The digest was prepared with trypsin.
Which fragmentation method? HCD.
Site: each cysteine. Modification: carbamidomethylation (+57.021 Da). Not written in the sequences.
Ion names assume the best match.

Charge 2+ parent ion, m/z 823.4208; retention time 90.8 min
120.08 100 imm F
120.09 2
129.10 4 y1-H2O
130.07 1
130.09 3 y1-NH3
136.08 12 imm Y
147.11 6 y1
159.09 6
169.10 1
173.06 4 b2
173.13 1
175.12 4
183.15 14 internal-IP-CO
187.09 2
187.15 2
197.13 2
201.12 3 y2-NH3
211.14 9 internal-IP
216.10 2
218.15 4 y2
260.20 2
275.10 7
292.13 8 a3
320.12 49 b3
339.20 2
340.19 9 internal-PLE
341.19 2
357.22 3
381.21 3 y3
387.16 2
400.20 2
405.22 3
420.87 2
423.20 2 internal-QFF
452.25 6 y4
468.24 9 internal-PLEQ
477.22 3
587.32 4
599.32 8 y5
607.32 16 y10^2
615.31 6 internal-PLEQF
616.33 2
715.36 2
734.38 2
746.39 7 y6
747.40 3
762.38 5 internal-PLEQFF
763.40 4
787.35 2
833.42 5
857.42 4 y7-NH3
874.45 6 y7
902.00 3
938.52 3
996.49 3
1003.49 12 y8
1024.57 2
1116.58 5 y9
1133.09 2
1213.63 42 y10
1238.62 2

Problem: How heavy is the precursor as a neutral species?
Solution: M = (m/z − 1.00728) × 2 = 1644.827 Da.

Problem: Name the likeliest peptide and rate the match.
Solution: DGFIPLEQFFAYAK (near certain)

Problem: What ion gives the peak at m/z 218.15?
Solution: m/z 218.15 is y2: the last 2 residues (AK), charge 1+.